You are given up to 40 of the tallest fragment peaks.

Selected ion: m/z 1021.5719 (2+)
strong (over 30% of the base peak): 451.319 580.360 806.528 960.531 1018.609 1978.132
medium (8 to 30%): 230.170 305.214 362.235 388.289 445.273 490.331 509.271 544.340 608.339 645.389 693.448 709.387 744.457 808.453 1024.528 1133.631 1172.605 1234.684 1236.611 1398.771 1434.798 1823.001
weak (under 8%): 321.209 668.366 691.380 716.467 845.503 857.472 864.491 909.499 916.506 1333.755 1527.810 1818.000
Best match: (+304.21)-GM(+15.99)VTVTDPDLIEK(+304.21)
Probability correct: 0.99
PTMs: a TMTpro tag on the N-terminus, oxidation on M2 and a TMTpro tag on K13 | Formula: C77[13C]14H154N16[15N]4O29S | Monoisotopic mass: 2041.1262 Da | Source protein: Ubiquitin-like modifier-activating enzyme 6 (Uba6, Q8C7R4) | Position in protein: 491-503 | Species: Mus musculus
Peak identities: intact tag at 305.214; b1 at 362.235; b2-CH4SO at 445.273; y1 at 451.319; b2 at 509.271; b3-CH4SO at 544.340; y2 at 580.360; b3 at 608.339; b4-CH4SO at 645.389; b4-H2O at 691.380; y3 at 693.448; b4 at 709.387; b5-CH4SO at 744.457; y4 at 806.528; b5 at 808.453; b6-CH4SO at 845.503; b6 at 909.499; b7-CH4SO at 960.531; y6 at 1018.609; b7 at 1024.528; y7 at 1133.631; b9-CH4SO at 1172.605; y8 at 1234.684; b9 at 1236.611; y9 at 1333.755; b11-CH4SO at 1398.771; y10 at 1434.798

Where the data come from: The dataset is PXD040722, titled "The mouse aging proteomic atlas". Origin (species): Mus musculus. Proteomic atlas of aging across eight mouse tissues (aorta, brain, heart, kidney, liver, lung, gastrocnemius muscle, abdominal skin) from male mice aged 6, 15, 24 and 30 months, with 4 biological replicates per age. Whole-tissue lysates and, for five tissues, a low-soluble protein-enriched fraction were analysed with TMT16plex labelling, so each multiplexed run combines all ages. Sample details: strain: C57BL/6J; genotype: wild type; mixed in run: ages 6, 15, 24 and 30 months. The sample was digested using trypsin. Spectra from Orbitrap Fusion Lumos.